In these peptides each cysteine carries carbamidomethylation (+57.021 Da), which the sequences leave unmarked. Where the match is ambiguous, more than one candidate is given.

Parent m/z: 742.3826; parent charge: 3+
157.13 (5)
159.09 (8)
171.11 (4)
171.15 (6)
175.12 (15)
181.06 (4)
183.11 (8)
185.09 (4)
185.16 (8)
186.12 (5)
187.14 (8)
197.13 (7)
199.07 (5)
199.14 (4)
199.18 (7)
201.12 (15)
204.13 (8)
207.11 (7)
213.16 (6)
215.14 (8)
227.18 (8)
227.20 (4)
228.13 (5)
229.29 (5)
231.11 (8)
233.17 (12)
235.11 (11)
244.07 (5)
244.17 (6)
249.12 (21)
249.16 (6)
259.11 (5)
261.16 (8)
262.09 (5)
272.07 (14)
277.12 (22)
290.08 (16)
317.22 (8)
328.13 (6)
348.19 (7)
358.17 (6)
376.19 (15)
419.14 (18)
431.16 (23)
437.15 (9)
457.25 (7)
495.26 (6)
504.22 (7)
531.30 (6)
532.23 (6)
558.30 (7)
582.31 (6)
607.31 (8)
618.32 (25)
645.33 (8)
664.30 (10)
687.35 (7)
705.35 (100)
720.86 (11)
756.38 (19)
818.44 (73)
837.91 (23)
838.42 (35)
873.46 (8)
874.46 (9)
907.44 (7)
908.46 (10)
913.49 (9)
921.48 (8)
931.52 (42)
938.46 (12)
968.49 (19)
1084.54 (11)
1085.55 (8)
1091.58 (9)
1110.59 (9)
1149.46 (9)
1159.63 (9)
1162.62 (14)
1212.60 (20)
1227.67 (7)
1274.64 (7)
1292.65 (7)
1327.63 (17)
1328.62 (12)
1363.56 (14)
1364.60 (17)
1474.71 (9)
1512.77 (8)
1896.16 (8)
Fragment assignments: 175.12 y1; 249.12 a2; 259.11 b2-H2O; 277.12 b2; 348.19 a3; 358.17 b3-H2O; 376.19 b3; 431.16 internal-PSMD; 457.25 b4-H2O; 558.30 b5-H2O; 618.32 y5; 645.33 b6-H2O; 687.35 y6-H2O; 705.35 y6; 818.44 y7; 931.52 y8; 1159.63 y10
ID: EFVVTSSPSMDILISSNLER isolated at M+1
Assignment confidence: fairly high, 90%
PTMs: none
Formula: C96H158N24O34S
Calculated mass: 2223.1093 Da
Intensity explained: 36%
Backbone bonds with an ion: 8 of 19
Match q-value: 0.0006
From protein: Threonine synthase (thrC, B0MBY8)
Order not fixed by the main ion series: E1-F2, V4-M10, D11-I12, S16-E19

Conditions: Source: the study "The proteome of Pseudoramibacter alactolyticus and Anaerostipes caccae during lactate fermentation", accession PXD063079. Species listed for the study: Anaerostipes caccae and Pseudoramibacter alactolyticus. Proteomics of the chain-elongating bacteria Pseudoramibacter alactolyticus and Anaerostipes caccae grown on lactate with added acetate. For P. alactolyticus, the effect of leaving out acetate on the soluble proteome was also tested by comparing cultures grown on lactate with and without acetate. Recorded for this sample: material: cells; time: mid-exponential phase. The proteins had been digested by trypsin. Data were collected with HCD fragmentation on Q Exactive.